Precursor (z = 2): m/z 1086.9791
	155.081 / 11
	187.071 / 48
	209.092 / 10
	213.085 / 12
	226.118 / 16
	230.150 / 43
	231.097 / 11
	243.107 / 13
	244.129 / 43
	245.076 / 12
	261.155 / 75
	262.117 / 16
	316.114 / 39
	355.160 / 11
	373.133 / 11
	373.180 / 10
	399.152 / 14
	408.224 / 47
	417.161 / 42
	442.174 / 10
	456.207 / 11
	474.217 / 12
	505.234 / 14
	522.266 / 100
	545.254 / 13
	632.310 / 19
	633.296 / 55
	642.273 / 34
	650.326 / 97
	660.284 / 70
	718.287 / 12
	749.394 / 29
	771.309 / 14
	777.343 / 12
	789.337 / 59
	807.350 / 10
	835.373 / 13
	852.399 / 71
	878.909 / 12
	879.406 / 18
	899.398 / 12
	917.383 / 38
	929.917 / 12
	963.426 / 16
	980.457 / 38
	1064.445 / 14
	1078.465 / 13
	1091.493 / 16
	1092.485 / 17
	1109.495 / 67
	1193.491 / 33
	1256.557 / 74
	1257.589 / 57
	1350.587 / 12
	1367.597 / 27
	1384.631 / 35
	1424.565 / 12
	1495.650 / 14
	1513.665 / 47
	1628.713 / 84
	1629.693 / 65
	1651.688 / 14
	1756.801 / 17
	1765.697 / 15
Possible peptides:
#1 ADETKDEQFEQCVQNFNK - 0.99
Modified residues: none; Molecular formula: C91H137N25O35S; Calculated mass: 2171.9430 Da; Matched intensity: 84%
Fragment assignments: 187.071 is b2; 213.085 is ET-H2O internal; 230.150 is TK internal; 231.097 is ET internal; 243.107 is QN internal; 244.129 is y2-NH3; 245.076 is DE internal; 261.155 is y2; 262.117 is NF internal; 316.114 is b3; 373.133 is DEQ internal; 399.152 is b4-H2O; 408.224 is y3; 417.161 is b4; 474.217 is DETK internal; 505.234 is y4-NH3; 522.266 is y4; 545.254 is b5; 633.296 is y5-NH3; 642.273 is b6-H2O; 650.326 is y5; 660.284 is b6; 749.394 is y6; 771.309 is b7-H2O; 789.337 is b7; 835.373 is y7-NH3; 852.399 is y7; 878.909 is y14²⁺; 879.406 is y14²⁺ iso1; 917.383 is b8; 963.426 is y8-NH3; 980.457 is y8; 1064.445 is b9; 1078.465 is parent-NH3²⁺; 1091.493 is y9-H2O; 1092.485 is y9-NH3; 1109.495 is y9; 1193.491 is b10; 1256.557 is y10; 1367.597 is y11-NH3; 1384.631 is y11; 1424.565 is b12; 1495.650 is y12-H2O; 1513.665 is y12; 1628.713 is y13; 1651.688 is b14; 1756.801 is y14

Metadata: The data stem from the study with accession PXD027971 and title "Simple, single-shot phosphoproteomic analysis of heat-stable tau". Organisms in this study: Macaca mulatta and Rattus norvegicus. Sample details: material: dorsolateral prefrontal cortex; time: 25.3 years of age; age group: aged; extract: heat-stable fraction, total lysate (unenriched). Digested with trypsin. The instrument was Q Exactive.